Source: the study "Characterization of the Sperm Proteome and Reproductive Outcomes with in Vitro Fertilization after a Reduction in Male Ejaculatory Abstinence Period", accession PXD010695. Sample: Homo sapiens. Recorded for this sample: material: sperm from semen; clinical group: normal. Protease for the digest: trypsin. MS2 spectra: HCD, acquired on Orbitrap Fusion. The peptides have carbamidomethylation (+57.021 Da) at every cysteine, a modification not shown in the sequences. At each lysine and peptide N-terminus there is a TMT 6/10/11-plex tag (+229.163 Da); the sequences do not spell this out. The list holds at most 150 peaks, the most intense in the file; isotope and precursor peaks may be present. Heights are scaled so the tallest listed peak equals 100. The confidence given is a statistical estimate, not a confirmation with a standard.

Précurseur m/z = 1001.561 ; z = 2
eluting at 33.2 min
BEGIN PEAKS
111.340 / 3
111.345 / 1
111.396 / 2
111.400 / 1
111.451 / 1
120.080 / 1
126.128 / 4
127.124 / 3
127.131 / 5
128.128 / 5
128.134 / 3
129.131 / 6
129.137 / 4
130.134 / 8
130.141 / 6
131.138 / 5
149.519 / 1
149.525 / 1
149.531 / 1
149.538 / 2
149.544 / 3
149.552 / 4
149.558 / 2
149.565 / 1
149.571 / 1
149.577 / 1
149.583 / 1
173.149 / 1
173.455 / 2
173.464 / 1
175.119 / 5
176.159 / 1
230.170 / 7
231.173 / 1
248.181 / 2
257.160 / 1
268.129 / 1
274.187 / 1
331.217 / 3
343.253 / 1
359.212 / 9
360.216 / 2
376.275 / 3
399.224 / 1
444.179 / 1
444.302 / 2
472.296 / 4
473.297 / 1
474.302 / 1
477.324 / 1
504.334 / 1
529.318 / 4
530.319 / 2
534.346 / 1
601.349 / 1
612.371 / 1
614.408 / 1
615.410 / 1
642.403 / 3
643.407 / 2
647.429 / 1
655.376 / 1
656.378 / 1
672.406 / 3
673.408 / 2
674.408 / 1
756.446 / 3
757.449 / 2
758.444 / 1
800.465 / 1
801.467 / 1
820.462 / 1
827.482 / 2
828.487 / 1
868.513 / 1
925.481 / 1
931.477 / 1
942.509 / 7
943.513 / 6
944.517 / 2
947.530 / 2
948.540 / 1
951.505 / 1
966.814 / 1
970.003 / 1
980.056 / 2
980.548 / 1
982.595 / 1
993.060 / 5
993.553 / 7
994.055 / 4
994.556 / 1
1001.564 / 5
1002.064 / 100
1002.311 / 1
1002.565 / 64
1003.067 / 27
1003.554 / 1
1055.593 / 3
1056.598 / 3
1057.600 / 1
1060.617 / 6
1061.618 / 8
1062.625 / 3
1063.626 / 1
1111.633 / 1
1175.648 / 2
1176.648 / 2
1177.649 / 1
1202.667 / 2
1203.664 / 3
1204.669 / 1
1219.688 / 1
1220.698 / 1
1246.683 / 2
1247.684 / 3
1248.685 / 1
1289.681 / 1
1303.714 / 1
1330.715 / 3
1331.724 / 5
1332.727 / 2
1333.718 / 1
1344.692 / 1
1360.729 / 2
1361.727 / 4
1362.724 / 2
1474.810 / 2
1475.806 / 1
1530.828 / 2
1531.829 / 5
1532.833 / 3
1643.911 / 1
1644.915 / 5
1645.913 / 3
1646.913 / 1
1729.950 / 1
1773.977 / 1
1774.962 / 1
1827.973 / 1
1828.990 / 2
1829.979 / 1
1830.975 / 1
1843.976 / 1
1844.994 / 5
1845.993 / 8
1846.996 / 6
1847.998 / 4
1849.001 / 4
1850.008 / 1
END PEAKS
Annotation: [(175.119, "y(1) +R"), (274.187, "y(2) +V"), (672.406, "y(6)"), (800.465, "y(7) +Q"), (947.530, "y(8) +F"), (1060.617, "y(9) +L"), (1175.648, "y(10) +D"), (1246.683, "y(11) +A"), (1360.729, "y(12) +N"), (1530.828, "y(14) +GL"), (1643.911, "y(15) +L"), (359.212, "b(1) +E"), (472.296, "b(2) +L"), (529.318, "b(3) +G"), (642.403, "b(4) +L"), (756.446, "b(5) +N"), (827.482, "b(6) +A"), (942.509, "b(7) +D"), (1055.593, "b(8) +L"), (1202.667, "b(9) +F"), (1330.715, "b(10) +Q"), (257.160, "y(2)-NH3"), (655.376, "y(6)-NH3"), (925.481, "b(7)-NH3"), (331.217, "a(1)"), (444.302, "a(2)"), (614.408, "a(4)"), (1001.564, "prec^2"), (399.224, "int(PTSL)"), (120.080, "imm F"), (230.170, "cleaved tag"), (126.128, "reporter ion"), (127.124, "reporter ion"), (127.131, "reporter ion"), (128.128, "reporter ion"), (128.134, "reporter ion"), (129.131, "reporter ion"), (129.137, "reporter ion"), (130.134, "reporter ion"), (130.141, "reporter ion"), (131.138, "reporter ion"), (231.173, "cleaved tag 13C"), (360.216, "b(1) 13C"), (473.297, "b(2) 13C"), (474.302, "b(2) 13C2"), (530.319, "b(3) 13C"), (615.410, "a(4) 13C"), (643.407, "b(4) 13C"), (656.378, "y(6)-NH3 13C"), (673.408, "y(6) 13C"), (674.408, "y(6) 13C2"), (757.449, "b(5) 13C"), (801.467, "y(7) 13C"), (828.487, "b(6) 13C"), (943.513, "b(7) 13C"), (944.517, "b(7) 13C2"), (948.540, "y(8) 13C"), (1056.598, "b(8) 13C"), (1057.600, "b(8) 13C2"), (1176.648, "y(10) 13C"), (1177.649, "y(10) 13C2")]
Call: ELGLNADLFQPTSLVR, 0.99
Formula: C87[13C]4H149N22[15N]O27
Intensity explained: 33%
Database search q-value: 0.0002
Organism: Homo sapiens